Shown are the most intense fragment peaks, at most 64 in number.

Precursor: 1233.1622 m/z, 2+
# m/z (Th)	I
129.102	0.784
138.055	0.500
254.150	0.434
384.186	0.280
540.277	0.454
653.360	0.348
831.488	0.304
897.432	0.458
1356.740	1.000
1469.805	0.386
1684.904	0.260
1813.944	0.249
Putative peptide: [Carbamidomethyl]-VPTANLEDVLPLAEDLTEILSR
Match probability: 40%
Lower-ranked matches: other [60%]
Neutral mass: 2464.310 Da
Matched peaks:
129.102 a1
254.150 b2
384.186 int(PTAN)
540.277 b5
653.360 b6
831.488 y7
897.432 b8
1356.740 y12
1469.805 y13

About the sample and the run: Sample organism: Rattus norvegicus. Digestion was done with trypsin.